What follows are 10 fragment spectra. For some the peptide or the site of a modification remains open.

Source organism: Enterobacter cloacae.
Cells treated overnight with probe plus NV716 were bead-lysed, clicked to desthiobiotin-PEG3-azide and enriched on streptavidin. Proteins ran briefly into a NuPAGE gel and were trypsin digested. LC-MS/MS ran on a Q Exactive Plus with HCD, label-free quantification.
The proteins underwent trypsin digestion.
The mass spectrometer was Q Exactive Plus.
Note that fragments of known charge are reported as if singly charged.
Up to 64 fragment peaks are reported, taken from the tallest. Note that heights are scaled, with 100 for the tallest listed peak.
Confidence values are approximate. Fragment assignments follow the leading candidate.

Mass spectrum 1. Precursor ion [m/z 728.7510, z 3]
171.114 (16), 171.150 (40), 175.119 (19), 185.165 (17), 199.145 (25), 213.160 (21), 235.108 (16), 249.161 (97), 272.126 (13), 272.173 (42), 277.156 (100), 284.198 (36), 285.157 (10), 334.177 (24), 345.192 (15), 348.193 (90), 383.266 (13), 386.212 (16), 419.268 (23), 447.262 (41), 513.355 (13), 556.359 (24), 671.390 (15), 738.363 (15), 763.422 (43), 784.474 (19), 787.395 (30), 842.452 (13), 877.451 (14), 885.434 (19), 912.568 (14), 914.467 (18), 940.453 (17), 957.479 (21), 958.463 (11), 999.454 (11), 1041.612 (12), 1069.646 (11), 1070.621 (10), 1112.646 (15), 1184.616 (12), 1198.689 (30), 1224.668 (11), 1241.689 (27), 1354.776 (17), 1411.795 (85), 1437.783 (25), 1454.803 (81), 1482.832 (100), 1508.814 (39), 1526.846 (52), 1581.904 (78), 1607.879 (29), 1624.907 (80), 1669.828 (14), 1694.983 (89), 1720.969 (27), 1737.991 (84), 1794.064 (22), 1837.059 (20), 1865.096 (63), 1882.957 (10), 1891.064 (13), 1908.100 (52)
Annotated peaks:
| m/z | ion |
|---|---|
| 171.11 | internal-AV |
| 175.12 | y1+ |
| 185.17 | internal-VL-CO |
| 213.16 | internal-VL |
| 235.11 | internal-YA |
| 249.16 | a2+ |
| 272.17 | y2+ |
| 277.16 | b2+ |
| 284.20 | internal-AVL |
| 285.16 | internal-VAGG |
| 334.18 | internal-YAV |
| 348.19 | b3+ |
| 383.27 | internal-AVLV |
| 419.27 | a4+ |
| 447.26 | b4+ |
| 556.36 | y4+ |
| 671.39 | y5+ |
| 763.42 | y14++ |
| 784.47 | y6+ |
| 912.57 | y7+ |
| 1041.61 | y8+ |
| 1112.65 | y9+ |
| 1224.67 | y10-NH3+ |
| 1241.69 | y10+ |
| 1437.78 | y13-NH3+ |
| 1454.80 | y13+ |
| 1508.81 | y14-NH3+ |
| 1607.88 | y15-NH3+ |
| 1624.91 | y15+ |
| 1720.97 | y16-NH3+ |
| 1737.99 | y16+ |
| 1837.06 | y17+ |
| 1891.06 | y18-NH3+ |
| 1908.10 | y18+ |
Rank 1: IYAVLVAGGVEAEKLDK(+43.01)LPR (0.90)
Chemical formula: C99H166N26O29
Cleavages seen: 15 of 19

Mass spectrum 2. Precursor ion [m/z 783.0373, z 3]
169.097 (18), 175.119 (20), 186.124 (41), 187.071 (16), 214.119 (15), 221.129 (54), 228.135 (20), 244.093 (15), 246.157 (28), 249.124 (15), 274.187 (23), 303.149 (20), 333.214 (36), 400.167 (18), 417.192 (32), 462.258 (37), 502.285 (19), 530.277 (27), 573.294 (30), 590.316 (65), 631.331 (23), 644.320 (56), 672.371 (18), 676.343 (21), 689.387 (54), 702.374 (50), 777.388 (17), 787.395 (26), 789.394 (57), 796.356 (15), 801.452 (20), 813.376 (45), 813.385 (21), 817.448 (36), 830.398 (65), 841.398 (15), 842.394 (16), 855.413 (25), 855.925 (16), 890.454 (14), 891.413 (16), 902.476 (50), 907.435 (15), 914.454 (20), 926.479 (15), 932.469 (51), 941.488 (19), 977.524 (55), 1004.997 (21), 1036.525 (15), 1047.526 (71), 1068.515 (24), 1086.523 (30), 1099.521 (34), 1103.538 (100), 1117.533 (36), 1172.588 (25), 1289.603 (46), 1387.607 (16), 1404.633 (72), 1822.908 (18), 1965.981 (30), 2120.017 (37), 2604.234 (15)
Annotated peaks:
| m/z | ion |
|---|---|
| 187.07 | internal-GE |
| 228.14 | internal-NI |
| 244.09 | internal-DQ |
| 303.15 | b2+ |
| 333.21 | y3+ |
| 400.17 | b3-NH3+ |
| 417.19 | b3+ |
| 462.26 | y4+ |
| 502.29 | a4+ |
| 530.28 | b4+ |
| 573.29 | y5-NH3+ |
| 590.32 | y5+ |
| 644.32 | b5+ |
| 689.39 | y6+ |
| 813.38 | b6-NH3+ |
| 817.45 | y7+ |
| 830.40 | b6+ |
| 914.45 | y8-H2O+ |
| 932.47 | y8+ |
| 1103.54 | y10+ |
| 1289.60 | y12+ |
| 1387.61 | y13-NH3+ |
| 1404.63 | y13+ |
Rank 1: MK(+43.01)NINWLDGEGNDQVQESVK (0.90)
Chemical formula: C98H155N29O36S
Cleavages seen: 14 of 19

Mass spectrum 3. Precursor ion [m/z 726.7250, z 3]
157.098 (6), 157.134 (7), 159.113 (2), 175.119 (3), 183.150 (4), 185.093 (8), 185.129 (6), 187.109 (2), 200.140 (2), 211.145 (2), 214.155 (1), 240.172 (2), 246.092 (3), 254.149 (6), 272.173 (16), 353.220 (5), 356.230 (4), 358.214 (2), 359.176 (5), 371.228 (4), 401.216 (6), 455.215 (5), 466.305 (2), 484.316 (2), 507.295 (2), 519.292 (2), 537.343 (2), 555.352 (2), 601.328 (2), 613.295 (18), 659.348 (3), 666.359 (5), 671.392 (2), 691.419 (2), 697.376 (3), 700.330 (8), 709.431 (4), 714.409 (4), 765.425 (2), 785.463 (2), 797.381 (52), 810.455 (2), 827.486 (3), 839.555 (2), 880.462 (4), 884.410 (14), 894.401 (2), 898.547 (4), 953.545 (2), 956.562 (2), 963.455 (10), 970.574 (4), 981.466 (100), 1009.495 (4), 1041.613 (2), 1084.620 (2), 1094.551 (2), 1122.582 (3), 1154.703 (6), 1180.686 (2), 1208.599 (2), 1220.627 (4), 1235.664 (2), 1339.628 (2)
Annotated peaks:
| m/z | ion |
|---|---|
| 157.10 | internal-PS-CO |
| 157.13 | a2+ |
| 159.11 | internal-SV-CO |
| 175.12 | y1+ |
| 183.15 | internal-LP-CO |
| 185.09 | internal-PS |
| 185.13 | b2+ |
| 187.11 | internal-SV |
| 211.15 | internal-LP |
| 246.09 | internal-MN |
| 254.15 | b3-H2O+ |
| 272.17 | y2+ |
| 353.22 | b4-H2O+ |
| 356.23 | internal-LAK(+43.01) |
| 359.18 | internal-LMN |
| 371.23 | b4+ |
| 401.22 | y3+ |
| 466.31 | b5-H2O+ |
| 484.32 | b5+ |
| 537.34 | b6-H2O+ |
| 555.35 | b6+ |
| 613.30 | y5+ |
| 700.33 | y6+ |
| 709.43 | b7-NH3+ |
| 797.38 | y7+ |
| 884.41 | y8+ |
| 953.55 | b9-NH3+ |
| 963.46 | y9-H2O+ |
| 970.57 | b9+ |
| 981.47 | y9+ |
| 1084.62 | b10+ |
| 1094.55 | y10+ |
| 1180.69 | b11-NH3+ |
| 1208.60 | y11+ |
| 1339.63 | y12+ |
Rank 1: LASVLAK(+43.01)LMNLPSPSPDEPR (0.90)
Chemical formula: C95H160N26O30S
Cleavages seen: 15 of 19

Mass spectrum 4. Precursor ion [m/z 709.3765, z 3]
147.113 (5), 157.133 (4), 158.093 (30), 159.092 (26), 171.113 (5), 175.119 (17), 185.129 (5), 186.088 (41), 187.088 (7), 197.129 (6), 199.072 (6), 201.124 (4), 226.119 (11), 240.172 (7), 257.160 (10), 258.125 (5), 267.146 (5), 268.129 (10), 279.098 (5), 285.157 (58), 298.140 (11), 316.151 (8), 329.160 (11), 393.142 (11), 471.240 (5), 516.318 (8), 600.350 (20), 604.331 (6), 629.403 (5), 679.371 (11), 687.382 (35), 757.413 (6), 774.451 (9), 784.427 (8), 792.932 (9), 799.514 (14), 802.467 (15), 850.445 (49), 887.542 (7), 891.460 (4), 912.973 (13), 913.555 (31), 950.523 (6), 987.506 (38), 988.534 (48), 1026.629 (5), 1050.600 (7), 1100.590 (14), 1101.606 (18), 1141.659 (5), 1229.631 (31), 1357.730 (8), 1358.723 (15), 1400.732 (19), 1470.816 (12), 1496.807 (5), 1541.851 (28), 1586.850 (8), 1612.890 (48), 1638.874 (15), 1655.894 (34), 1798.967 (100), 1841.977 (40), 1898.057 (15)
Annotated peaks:
| m/z | ion |
|---|---|
| 157.13 | internal-AI-CO |
| 158.09 | a2+ |
| 159.09 | immonium W |
| 171.11 | internal-AV |
| 175.12 | y1+ |
| 185.13 | internal-AI |
| 186.09 | b2+ |
| 257.16 | a3+ |
| 258.13 | internal-WA |
| 267.15 | b3-H2O+ |
| 268.13 | b3-NH3+ |
| 285.16 | b3+ |
| 329.16 | internal-WAA |
| 471.24 | b4+ |
| 600.35 | y6+ |
| 687.38 | y7+ |
| 757.41 | y13++ |
| 792.93 | y14++ |
| 850.45 | y8+ |
| 891.46 | b16++ |
| 912.97 | y16-NH3++ |
| 987.51 | y9+ |
| 1100.59 | y10+ |
| 1229.63 | y11+ |
| 1400.73 | y12+ |
| 1638.87 | y15-NH3+ |
| 1655.89 | y15+ |
| 1841.98 | y16+ |
Rank 1: NAVWAAIK(+43.01)ELHYSPSAVAR (0.75)

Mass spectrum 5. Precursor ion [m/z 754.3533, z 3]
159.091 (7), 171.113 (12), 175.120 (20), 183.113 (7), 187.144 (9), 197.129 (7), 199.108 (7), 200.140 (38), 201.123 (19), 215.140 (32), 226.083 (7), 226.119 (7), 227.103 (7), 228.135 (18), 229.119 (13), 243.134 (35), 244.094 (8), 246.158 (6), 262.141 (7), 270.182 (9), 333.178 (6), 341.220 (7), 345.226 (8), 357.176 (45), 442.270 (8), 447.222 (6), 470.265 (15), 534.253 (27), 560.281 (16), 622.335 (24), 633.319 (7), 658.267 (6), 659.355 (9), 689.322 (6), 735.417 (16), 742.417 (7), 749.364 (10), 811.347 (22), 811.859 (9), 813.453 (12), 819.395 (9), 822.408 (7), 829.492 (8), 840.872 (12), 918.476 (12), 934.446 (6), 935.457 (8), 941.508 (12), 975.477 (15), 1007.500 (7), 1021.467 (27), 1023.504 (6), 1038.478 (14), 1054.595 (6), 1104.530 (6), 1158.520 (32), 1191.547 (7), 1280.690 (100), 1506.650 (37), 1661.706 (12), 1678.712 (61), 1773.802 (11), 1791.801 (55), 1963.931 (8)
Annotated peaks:
| m/z | ion |
|---|---|
| 159.09 | immonium W |
| 171.11 | internal-LG |
| 200.14 | internal-NL-CO |
| 215.14 | a2+ |
| 226.08 | internal-EN-H2O |
| 228.14 | internal-NL |
| 243.13 | b2+ |
| 244.09 | internal-EN |
| 262.14 | y2+ |
| 333.18 | y3+ |
| 341.22 | internal-NLL |
| 357.18 | b3+ |
| 447.22 | y4+ |
| 470.27 | b4+ |
| 534.25 | y5+ |
| 633.32 | y6+ |
| 811.35 | y14++ |
| 819.40 | y7+ |
| 1021.47 | y9+ |
| 1158.52 | y10+ |
| 1506.65 | y13+ |
| 1661.71 | y15-NH3+ |
| 1678.71 | y15+ |
| 1773.80 | y16-H2O+ |
| 1791.80 | y16+ |
Rank 1: LENLLGN(+0.98)GQYHSDWVSNADK (0.90)
Chemical formula: C98H145N27O35
Cleavages seen: 14 of 19

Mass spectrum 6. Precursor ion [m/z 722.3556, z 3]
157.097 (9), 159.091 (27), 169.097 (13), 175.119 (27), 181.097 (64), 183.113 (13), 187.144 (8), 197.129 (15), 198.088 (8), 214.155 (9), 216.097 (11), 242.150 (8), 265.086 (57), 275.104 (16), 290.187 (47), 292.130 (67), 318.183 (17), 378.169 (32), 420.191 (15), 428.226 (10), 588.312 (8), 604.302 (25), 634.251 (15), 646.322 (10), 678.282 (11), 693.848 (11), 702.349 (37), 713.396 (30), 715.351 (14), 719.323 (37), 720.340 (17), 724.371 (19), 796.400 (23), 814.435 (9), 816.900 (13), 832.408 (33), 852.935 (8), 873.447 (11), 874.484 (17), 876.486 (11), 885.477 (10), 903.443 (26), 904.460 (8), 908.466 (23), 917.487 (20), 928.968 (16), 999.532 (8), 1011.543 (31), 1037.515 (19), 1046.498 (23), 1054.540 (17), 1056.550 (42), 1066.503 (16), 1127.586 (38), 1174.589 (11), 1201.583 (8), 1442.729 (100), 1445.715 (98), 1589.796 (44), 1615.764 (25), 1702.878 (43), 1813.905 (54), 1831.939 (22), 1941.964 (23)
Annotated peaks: nothing assigned
Rank 1: unassigned

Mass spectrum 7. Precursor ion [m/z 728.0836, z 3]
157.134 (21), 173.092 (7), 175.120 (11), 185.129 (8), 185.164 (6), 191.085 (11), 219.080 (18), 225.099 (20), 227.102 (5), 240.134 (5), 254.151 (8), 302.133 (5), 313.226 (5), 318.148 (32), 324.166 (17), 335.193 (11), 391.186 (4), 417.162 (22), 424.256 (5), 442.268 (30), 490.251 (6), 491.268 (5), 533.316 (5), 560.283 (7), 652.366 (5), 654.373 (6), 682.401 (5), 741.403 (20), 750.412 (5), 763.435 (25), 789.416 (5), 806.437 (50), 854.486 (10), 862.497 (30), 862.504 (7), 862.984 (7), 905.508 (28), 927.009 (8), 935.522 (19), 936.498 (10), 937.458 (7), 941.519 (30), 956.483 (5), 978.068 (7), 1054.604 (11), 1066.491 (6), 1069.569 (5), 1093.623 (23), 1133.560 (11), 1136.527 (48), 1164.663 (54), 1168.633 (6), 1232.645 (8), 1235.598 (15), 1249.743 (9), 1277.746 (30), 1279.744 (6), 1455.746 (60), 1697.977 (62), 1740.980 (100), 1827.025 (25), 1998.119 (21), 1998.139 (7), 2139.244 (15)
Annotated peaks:
| m/z | ion |
|---|---|
| 157.13 | a2+ |
| 185.13 | b2+ |
| 227.10 | internal-EP |
| 313.23 | b3+ |
| 335.19 | y3+ |
| 424.26 | b4-H2O+ |
| 442.27 | b4+ |
| 652.37 | internal-PARPMV |
| 789.42 | y8-NH3+ |
| 806.44 | y8+ |
| 905.51 | y9+ |
| 927.01 | y18-NH3++ |
| 935.52 | y18++ |
| 1093.62 | b10+ |
| 1164.66 | b11+ |
| 1249.74 | a12+ |
| 1277.75 | b12+ |
| 1740.98 | y17+ |
| 1998.12 | y19+ |
Rank 1: ALKEPARPMVAIVGGSK(+43.01)VSTK (0.35)

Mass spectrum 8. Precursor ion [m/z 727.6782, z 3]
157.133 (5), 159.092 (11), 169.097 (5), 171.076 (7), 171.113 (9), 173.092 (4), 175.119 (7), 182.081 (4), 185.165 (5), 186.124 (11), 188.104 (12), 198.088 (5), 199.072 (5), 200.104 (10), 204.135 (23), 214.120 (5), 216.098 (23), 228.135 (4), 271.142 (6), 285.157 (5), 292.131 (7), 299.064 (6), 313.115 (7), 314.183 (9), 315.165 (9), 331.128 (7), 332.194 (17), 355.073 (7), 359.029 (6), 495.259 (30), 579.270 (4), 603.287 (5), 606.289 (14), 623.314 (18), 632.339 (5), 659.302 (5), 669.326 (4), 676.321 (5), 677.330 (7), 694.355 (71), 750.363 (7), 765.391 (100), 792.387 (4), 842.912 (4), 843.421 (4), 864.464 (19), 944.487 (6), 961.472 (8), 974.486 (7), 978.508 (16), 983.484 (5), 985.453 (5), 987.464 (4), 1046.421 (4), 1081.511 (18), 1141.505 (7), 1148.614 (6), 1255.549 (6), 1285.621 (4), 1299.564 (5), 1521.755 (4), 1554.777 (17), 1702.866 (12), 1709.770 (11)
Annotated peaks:
| m/z | ion |
|---|---|
| 171.11 | internal-GL |
| 186.12 | y2-H2O+ |
| 188.10 | a2+ |
| 198.09 | b2-H2O+ |
| 199.07 | b2-NH3+ |
| 200.10 | internal-AQ |
| 204.14 | y2+ |
| 214.12 | internal-NV |
| 216.10 | b2+ |
| 228.14 | internal-LN |
| 271.14 | internal-AAQ |
| 285.16 | internal-GLN |
| 292.13 | internal-QY |
| 313.12 | b3-H2O+ |
| 314.18 | y3-H2O+ |
| 315.17 | y3-NH3+ |
| 331.13 | b3+ |
| 332.19 | y3+ |
| 495.26 | y4+ |
| 606.29 | y5-NH3+ |
| 623.31 | y5+ |
| 677.33 | y6-NH3+ |
| 694.36 | y6+ |
| 750.36 | y14++ |
| 765.39 | y7+ |
| 843.42 | y16-H2O++ |
| 864.46 | y8+ |
| 961.47 | y9-NH3+ |
| 978.51 | y9+ |
| 983.48 | y18++ |
| 1148.61 | y11+ |
| 1299.56 | b12-H2O+ |
Rank 1: NTDFFGLVDGLNVAAQYQGK with an aluminium ion in place of three protons (+23.958 Da); the site is not settled (0.90)

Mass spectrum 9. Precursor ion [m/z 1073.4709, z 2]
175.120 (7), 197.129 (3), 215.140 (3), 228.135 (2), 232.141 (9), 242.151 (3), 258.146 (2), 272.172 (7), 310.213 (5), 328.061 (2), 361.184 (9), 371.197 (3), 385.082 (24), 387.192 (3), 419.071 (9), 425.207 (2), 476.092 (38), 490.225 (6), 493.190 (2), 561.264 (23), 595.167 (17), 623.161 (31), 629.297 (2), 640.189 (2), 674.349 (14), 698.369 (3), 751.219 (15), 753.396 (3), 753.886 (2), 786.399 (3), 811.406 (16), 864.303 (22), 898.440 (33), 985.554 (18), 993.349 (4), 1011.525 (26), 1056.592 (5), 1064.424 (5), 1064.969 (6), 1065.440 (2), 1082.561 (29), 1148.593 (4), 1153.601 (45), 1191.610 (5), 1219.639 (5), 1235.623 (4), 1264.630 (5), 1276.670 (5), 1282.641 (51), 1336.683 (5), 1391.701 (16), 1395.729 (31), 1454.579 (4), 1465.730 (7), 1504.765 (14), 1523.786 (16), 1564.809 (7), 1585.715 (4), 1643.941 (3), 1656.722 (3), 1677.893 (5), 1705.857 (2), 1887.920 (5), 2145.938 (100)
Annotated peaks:
| m/z | ion |
|---|---|
| 175.12 | y1+ |
| 232.14 | y2+ |
| 242.15 | internal-QL |
| 361.18 | y3+ |
| 419.07 | b3+ |
| 476.09 | b4+ |
| 490.23 | y4+ |
| 493.19 | internal-C(+57.02)GFQ |
| 561.26 | y5+ |
| 595.17 | a5+ |
| 623.16 | b5+ |
| 674.35 | y6+ |
| 698.37 | y13++ |
| 751.22 | b6+ |
| 753.40 | y14-H2O++ |
| 753.89 | y14-NH3++ |
| 811.41 | y7+ |
| 864.30 | b7+ |
| 898.44 | y8+ |
| 993.35 | b8+ |
| 1011.53 | y9+ |
| 1064.97 | p-NH3++ |
| 1082.56 | y10+ |
| 1153.60 | y11+ |
| 1264.63 | y12-H2O+ |
| 1282.64 | y12+ |
| 1395.73 | y13+ |
| 1454.58 | b13-H2O+ |
| 1523.79 | y14+ |
| 1656.72 | b15+ |
| 1887.92 | y17+ |
| 2145.94 | p+ |
Rank 1: C(+39.99)DC(+57.02)GFQLEAALSHIAEEGR (0.75)

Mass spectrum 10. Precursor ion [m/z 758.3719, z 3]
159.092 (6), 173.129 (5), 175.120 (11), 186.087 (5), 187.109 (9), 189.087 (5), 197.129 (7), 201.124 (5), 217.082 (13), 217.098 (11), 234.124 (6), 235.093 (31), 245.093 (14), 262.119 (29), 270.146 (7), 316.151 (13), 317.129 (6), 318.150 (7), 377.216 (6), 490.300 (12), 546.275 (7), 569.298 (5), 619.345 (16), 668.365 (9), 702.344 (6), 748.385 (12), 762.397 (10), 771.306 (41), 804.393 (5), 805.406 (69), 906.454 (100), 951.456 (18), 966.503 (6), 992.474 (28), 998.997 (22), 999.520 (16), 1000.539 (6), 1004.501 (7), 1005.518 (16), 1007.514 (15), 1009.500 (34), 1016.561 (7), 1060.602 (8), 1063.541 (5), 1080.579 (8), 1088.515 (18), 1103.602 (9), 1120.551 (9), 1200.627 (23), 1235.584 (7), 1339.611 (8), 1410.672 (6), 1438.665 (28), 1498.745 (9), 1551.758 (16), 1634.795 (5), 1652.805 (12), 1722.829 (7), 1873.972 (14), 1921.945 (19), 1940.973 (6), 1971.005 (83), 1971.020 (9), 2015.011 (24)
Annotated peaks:
| m/z | ion |
|---|---|
| 217.08 | y2-H2O+ |
| 235.09 | y2+ |
| 316.15 | y3-H2O+ |
| 771.31 | b7+ |
| 1063.54 | b20++ |
| 1339.61 | b12+ |
| 1410.67 | a13+ |
| 1438.67 | b13+ |
| 1551.76 | b14+ |
| 1634.80 | b15-H2O+ |
| 1652.81 | b15+ |
| 1722.83 | b16-NH3+ |
| 1921.95 | b18-H2O+ |
Rank 1: SGM(+15.99)HQDVPKEDVVITSVTVSE (0.35) / SGMH(+15.99)QDVPKEDVVITSVTVSE (0.05)